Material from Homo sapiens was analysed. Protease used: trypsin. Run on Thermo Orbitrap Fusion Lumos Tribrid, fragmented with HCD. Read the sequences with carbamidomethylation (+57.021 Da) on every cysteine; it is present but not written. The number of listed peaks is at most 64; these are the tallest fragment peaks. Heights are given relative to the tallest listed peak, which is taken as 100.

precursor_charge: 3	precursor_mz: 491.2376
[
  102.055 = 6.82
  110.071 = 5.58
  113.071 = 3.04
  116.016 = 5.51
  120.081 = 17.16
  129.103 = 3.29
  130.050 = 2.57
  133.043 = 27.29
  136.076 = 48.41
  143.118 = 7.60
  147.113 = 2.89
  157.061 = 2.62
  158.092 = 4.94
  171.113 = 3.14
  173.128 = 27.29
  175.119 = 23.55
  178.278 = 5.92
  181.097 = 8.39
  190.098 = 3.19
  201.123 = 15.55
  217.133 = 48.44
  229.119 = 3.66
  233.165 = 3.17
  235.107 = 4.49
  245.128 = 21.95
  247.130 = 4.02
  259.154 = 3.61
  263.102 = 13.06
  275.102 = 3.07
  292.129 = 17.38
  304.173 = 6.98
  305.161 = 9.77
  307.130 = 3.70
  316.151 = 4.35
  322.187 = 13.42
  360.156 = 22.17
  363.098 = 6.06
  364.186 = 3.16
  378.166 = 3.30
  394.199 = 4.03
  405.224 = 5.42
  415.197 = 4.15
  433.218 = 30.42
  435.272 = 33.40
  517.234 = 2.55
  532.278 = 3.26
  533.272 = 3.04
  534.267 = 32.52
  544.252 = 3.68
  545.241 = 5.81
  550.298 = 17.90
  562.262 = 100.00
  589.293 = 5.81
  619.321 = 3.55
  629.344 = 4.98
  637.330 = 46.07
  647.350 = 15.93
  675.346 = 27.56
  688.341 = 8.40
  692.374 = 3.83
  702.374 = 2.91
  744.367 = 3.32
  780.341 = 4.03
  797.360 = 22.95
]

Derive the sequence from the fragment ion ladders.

The precursor's neutral mass is 1470.691 Da, given m/z 491.2376 and charge 3+.

For the y series, read from the C-terminus and start from water plus a proton (19.018):
y1 175.119: +156.101 = R
y2 322.187: +147.068 = F
y3 435.272: +113.085 = L/I
y4 550.298: +115.026 = D
y5 637.330: +87.032 = S
y6 797.360: +160.030 = C(+57.02)
From the final y ion to the full peptide (MH+): 674.34 = a gap that this step does not resolve

We read the b series from the N-terminus, starting from a proton (1.007):
b2 304.173: +303.166 = a gap, perhaps F + R
b3 433.218: +129.045 = E
b4 562.262: +129.044 = E
b5 675.346: +113.084 = L/I

From these steps alone: <gap 303.166>EELCSDLFR. Each L may be isoleucine.

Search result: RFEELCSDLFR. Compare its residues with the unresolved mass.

303.166 Da is RF, whose residues add up to 303.170.
Peptide mass: 1470.693 Da (calculated).

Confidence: confident, 99%
Interpreted peaks:
175.119  y(1)
322.187  y(2)
435.272  y(3)
550.298  y(4)
637.330  y(5)
797.360  y(6)
304.173  b(2)
433.218  b(3)
562.262  b(4)
675.346  b(5)
158.092  y(1)-NH3
305.161  y(2)-NH3
533.272  y(4)-NH3
619.321  y(5)-H2O
780.341  y(6)-NH3
544.252  b(4)-H2O
545.241  b(4)-NH3
405.224  a(3)
534.267  a(4)
647.350  a(5)
201.123  internal DL-CO
229.119  internal DL
316.151  internal SDL
363.098  internal CSD
102.055  E immonium
120.081  F immonium
133.043  C(cam) immonium